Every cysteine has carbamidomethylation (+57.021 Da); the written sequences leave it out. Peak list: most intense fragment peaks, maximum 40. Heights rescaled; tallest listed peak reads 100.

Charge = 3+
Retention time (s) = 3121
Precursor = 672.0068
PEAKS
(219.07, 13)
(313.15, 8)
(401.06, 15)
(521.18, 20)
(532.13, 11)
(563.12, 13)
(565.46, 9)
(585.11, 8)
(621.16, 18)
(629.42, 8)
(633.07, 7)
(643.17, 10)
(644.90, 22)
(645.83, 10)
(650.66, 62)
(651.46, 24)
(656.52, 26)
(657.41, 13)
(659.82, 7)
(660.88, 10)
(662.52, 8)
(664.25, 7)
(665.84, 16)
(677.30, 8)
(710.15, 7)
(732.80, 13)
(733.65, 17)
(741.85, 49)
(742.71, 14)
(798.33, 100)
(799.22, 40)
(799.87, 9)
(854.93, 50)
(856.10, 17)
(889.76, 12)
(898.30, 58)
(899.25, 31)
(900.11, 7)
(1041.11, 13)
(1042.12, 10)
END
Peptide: M(ox)ASILEPSKPSFFPAM(ox)TK 99%
Elemental formula: C91H144N20O27S2; Calculated monoisotopic mass: 2012.9951 Da; Cleavages seen: 9 of 17; Measured neutral mass: 2012.999 Da
Interpreted peaks: 219.07 b(2), 401.06 b(4)-H2O, 521.18 y(9)^2+, 532.13 b(5), 563.12 y(5), 585.11 y(10)^2+, 633.07 a(6), 643.17 b(6)-H2O, 665.84 precursor-H2O^3+, 677.30 y(12)^2+, 710.15 y(6), 732.80 y(13)-H2O^2+, 741.85 y(13)^2+, 798.33 y(14)^2+, 854.93 y(15)^2+, 898.30 y(16)^2+

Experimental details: Proteins were proteolysed with trypsin. Ions fragmented via CID. Fragment masses are of low resolution, good to about 0.5 m/z.